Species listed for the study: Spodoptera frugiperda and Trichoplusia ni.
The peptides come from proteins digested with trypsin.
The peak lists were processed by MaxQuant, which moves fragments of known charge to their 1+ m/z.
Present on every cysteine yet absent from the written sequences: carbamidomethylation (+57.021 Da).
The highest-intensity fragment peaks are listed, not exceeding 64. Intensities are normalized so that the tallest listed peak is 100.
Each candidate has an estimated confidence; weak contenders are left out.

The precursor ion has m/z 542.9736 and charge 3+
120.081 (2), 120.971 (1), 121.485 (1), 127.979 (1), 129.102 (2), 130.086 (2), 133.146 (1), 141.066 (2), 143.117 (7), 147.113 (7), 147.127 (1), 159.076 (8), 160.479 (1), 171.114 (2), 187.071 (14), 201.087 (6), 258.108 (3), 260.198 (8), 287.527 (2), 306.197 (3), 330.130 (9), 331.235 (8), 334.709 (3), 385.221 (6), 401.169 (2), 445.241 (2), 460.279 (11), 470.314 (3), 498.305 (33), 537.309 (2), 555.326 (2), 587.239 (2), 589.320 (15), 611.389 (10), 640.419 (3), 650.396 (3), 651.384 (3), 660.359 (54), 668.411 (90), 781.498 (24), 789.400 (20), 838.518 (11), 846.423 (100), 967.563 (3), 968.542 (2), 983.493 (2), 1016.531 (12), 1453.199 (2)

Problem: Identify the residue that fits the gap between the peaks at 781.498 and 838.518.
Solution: The step is 57.020; glycine (G) has residue mass 57.021 and matches it.

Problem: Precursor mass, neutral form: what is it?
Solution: The expression (m/z − 1.00728) × 3 evaluates to 1625.899 Da.

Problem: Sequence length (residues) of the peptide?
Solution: 16 residues.

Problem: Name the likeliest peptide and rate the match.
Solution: KGQALLGLGEAEEALK - almost certain, 99%

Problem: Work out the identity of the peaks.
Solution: 147.113 is y1; 260.198 is y2; 331.235 is y3; 460.279 is y4; 589.320 is y5; 660.359 is y6; 789.400 is y7; 846.423 is y8; 1016.531 is y10; 385.221 is b4; 498.305 is b5; 611.389 is b6; 306.197 is b6^2; 668.411 is b7; 334.709 is b7^2; 781.498 is b8; 838.518 is b9; 967.563 is b10; 129.102 is y1-H2O; 130.086 is y1-NH3; 650.396 is b7-H2O; 651.384 is b7-NH3; 640.419 is a7; 143.117 is internal LG-CO; 159.076 is internal GE-CO; 171.114 is internal LG; 187.071 is internal GE; 201.087 is internal EA; 258.108 is internal GEA; 330.130 is internal EAE; 401.169 is internal AEEA

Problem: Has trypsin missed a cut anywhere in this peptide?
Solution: n = 1; after K1.

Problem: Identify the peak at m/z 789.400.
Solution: Assignment for m/z 789.400: y7, i.e. the last 7 residues (EAEEALK), charge 1+.

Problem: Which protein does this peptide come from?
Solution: peptidylprolyl isomerase (LOC113493388, A0A7E5VFS7, Trichoplusia ni), residues 355 to 370.

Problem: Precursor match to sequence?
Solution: The expected m/z is 542.9736, making the error +0.1 ppm.